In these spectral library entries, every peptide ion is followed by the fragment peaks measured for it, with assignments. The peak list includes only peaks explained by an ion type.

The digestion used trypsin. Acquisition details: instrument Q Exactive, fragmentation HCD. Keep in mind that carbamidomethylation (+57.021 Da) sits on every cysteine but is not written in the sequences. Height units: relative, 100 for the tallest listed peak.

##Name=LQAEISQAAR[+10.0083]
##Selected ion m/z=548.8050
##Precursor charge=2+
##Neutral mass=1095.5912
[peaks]
[101.072, 24] (Imm-Q)
[102.056, 10] (Imm-E)
[185.128, 48] (y1)
[201.123, 5] (internal IS)
[225.124, 16] (b2-NH3)
[242.150, 57] (b2)
[313.186, 9] (b3)
[327.203, 7] (y3)
[483.255, 7] (y9-H2O^2)
[542.292, 39] (y5)
[655.374, 25] (y6)
[784.414, 21] (y7)
[855.457, 100] (y8)
[966.480, 7] (y9-NH3)
Assignment confidence: high, 99%

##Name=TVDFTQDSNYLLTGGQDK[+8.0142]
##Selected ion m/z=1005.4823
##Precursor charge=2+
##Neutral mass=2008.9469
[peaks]
[101.072, 22] (Imm-Q)
[120.082, 21] (Imm-F)
[137.117, 20] (y1-H2O)
[155.128, 12] (y1)
[173.129, 100] (a2)
[201.124, 48] (b2)
[230.114, 8] (internal TQ)
[235.109, 32] (internal DF-CO)
[263.103, 11] (internal DF)
[270.155, 7] (y2)
[316.151, 91] (b3)
[345.140, 7] (internal TQD)
[346.142, 10] (internal DFT-H2O)
[364.151, 11] (internal DFT)
[455.237, 9] (y4)
[463.221, 6] (b4)
[512.258, 68] (y5)
[613.304, 76] (y6)
[726.389, 47] (y7)
[839.469, 32] (y8)
[1446.679, 21] (y13)
Assignment confidence: high, 99%

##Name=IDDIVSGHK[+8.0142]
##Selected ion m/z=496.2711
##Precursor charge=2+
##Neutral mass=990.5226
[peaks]
[110.072, 95] (Imm-H)
[137.117, 100] (y1-H2O)
[155.127, 55] (y1)
[195.089, 5] (internal GH)
[201.124, 62] (a2)
[229.119, 52] (b2)
[274.176, 5] (y2-H2O)
[282.119, 5] (internal SGH)
[292.187, 23] (y2)
[344.147, 43] (b3)
[349.206, 12] (y3)
[436.241, 37] (y4)
[535.310, 41] (y5)
[648.393, 11] (y6)
[763.420, 29] (y7)
[878.446, 43] (y8)
Assignment confidence: high, 99%